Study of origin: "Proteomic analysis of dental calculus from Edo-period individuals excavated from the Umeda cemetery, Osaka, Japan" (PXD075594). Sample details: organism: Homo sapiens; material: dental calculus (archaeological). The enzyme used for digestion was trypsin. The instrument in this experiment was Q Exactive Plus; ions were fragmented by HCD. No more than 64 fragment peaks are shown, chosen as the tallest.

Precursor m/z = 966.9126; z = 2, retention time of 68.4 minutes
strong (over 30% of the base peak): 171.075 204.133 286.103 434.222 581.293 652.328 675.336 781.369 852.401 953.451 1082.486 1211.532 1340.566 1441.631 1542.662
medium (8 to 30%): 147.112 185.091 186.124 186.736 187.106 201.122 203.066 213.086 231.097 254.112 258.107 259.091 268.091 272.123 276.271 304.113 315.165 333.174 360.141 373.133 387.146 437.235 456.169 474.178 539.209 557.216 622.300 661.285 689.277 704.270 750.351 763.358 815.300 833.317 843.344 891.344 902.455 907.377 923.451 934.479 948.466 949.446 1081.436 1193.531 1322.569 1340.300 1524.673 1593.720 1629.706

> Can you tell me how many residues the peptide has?
18 residues in total.

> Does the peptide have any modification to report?
Yes. Modification list: deamidation on Q12.

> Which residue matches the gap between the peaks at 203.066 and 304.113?
The step is 101.047; threonine (T) has residue mass 101.048 and matches it.

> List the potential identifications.
DSTSTTEEETAQ[Deamidated]AFTEGK - almost certain

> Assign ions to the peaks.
[(147.11, "y(1)"), (186.12, "y(2)-H2O"), (187.11, "y(2)-NH3"), (203.07, "b(2)"), (204.13, "y(2)"), (213.09, "internal TE-H2O"), (231.10, "internal TE"), (259.09, "internal EE"), (272.12, "internal AQ[Deamidated]A"), (286.10, "b(3)-H2O"), (304.11, "b(3)"), (315.17, "y(3)-H2O"), (333.17, "y(3)"), (360.14, "internal TEE"), (373.13, "b(4)-H2O"), (434.22, "y(4)"), (474.18, "b(5)-H2O"), (581.29, "y(5)"), (652.33, "y(6)"), (704.27, "b(7)-H2O"), (763.36, "y(7)-H2O"), (781.37, "y(7)"), (833.32, "b(8)-H2O"), (852.40, "y(8)"), (953.45, "y(9)"), (1082.49, "y(10)"), (1193.53, "y(11)-H2O"), (1211.53, "y(11)"), (1322.57, "y(12)-H2O"), (1340.57, "y(12)"), (1441.63, "y(13)"), (1524.67, "y(14)-H2O"), (1542.66, "y(14)"), (1629.71, "y(15)")]